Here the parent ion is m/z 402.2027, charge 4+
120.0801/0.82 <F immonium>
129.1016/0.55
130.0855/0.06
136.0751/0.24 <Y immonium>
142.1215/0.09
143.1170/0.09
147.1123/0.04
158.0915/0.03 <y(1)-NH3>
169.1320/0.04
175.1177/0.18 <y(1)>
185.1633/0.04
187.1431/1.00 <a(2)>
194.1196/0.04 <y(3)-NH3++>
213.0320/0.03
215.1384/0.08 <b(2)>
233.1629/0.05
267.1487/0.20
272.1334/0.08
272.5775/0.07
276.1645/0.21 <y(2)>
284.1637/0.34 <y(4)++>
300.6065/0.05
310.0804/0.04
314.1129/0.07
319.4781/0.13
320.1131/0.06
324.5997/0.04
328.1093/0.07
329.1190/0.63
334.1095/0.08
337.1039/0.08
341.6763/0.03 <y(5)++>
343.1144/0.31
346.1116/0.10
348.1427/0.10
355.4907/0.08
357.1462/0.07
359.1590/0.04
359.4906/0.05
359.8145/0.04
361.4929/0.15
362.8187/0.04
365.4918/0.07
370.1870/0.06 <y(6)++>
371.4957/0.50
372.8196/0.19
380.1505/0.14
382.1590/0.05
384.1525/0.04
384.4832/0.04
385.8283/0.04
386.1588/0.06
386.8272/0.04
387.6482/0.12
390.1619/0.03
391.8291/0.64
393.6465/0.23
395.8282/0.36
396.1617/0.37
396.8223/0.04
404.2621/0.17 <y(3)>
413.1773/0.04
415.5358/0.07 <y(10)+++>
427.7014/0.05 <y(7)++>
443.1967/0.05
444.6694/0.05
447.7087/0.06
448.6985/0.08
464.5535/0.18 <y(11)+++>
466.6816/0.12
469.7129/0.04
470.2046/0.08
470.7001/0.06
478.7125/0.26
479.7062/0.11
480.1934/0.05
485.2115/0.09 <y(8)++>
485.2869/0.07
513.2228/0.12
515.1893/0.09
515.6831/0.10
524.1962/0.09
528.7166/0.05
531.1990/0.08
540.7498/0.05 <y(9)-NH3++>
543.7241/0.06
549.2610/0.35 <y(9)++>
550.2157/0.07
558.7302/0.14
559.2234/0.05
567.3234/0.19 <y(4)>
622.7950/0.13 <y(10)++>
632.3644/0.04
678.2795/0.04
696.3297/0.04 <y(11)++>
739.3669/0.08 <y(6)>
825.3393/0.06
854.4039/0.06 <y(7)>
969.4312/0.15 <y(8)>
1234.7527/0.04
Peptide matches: {"TIFFKDDGN[Deamidated]YKTR": "99%"}
Chemical formula: C73H108N18O23
Calculated monoisotopic mass: 1604.7835 Da
Mass error: -1.1 ppm
Bonds covered: 11 of 12
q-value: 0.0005
Protein match: Green fluorescent protein (GFP, P42212)
Position in protein: 97-109
Taxon: Aequorea victoria
Residues the ladder does not order: T1-I2

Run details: Sample organism: Caenorhabditis elegans. Recorded for this sample: material: embryos; treatment: heat stress (26 °C); extract: GFP-Trap immunoprecipitation. Digestion of the proteins employed trypsin. Mass spectrometer: Orbitrap Exploris 480. Fragmentation method: HCD.